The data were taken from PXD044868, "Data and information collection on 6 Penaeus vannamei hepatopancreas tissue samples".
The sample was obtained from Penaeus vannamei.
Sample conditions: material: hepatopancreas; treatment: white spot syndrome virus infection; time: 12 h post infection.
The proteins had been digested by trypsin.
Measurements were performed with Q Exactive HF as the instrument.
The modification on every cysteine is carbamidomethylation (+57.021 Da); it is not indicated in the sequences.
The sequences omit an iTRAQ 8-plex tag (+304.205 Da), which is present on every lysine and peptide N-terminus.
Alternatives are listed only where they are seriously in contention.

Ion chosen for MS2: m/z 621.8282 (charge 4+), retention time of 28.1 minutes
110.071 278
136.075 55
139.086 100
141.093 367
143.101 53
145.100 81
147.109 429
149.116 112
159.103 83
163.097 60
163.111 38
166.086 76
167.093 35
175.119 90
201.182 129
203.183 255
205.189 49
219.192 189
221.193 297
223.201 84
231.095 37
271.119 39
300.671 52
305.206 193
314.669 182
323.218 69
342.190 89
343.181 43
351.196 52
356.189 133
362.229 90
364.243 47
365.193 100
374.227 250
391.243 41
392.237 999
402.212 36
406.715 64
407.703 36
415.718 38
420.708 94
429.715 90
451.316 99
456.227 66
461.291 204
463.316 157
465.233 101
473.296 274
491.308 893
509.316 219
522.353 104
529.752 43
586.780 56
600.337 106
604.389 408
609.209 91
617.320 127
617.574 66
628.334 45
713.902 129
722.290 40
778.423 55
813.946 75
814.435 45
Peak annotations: 175.119 is y1 | 461.291 is y5++ | 600.337 is y7++ | 713.902 is y10++ | 778.423 is y11++ | 813.946 is y12++ | 362.229 is b1 | 628.334 is b3 | 314.669 is b3++ | 365.193 is b4++ | 429.715 is b5++ | 465.233 is b6++ | 529.752 is b7++ | 586.780 is b9++ | 356.189 is b4-H2O++ | 420.708 is b5-H2O++ | 456.227 is b6-H2O++ | 617.320 is parent-H2O++++ | 617.574 is parent-NH3++++ | 110.071 is imm. H | 136.075 is imm. Y
Proposed sequence: GEHTEAEGGIYDISNKR
Certainty: 99%
Matched intensity: 24%
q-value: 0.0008
Observed mass: 2483.284 Da
Order not fixed by the main ion series: E2-H3, Y11-D12, I13-K16